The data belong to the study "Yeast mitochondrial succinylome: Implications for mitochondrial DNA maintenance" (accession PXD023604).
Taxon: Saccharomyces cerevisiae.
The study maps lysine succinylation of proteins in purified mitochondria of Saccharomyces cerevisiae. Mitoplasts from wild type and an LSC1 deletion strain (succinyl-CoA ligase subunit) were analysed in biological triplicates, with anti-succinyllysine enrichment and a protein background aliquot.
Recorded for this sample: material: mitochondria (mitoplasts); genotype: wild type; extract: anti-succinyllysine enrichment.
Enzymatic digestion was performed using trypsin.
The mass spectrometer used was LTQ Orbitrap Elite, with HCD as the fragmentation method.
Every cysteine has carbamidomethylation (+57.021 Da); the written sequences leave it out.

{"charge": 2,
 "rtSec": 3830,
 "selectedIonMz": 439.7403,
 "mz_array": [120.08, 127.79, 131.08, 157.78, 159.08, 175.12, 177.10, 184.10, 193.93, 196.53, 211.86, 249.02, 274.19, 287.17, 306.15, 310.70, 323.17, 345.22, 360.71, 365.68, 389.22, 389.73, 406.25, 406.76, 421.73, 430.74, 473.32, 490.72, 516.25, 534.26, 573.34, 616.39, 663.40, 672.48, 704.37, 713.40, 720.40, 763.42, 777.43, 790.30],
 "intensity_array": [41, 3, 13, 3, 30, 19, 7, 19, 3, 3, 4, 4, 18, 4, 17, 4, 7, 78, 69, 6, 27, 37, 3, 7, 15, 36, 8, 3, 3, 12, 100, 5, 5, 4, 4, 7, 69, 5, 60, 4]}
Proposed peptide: TGFK(succ)AVR [99%]
Mods: succinylation on K4
Elemental formula: C39H63N11O12
Monoisotopic mass: 877.4658 Da
Error: +0.3 ppm
Matched intensity: 78%
Backbone bonds with an ion: 6 of 6
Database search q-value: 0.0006
Measured neutral mass: 877.466 Da
Stretches of unproven order: none
Identified fragments: 175.12 -> y1 | 274.19 -> y2 | 345.22 -> y3 | 573.34 -> y4 | 287.17 -> y4++ | 720.40 -> y5 | 360.71 -> y5++ | 777.43 -> y6 | 389.22 -> y6++ | 159.08 -> b2 | 306.15 -> b3 | 534.26 -> b4 | 704.37 -> b6 | 516.25 -> b4-H2O | 131.08 -> a2 | 430.74 -> prec-H2O++ | 120.08 -> imm F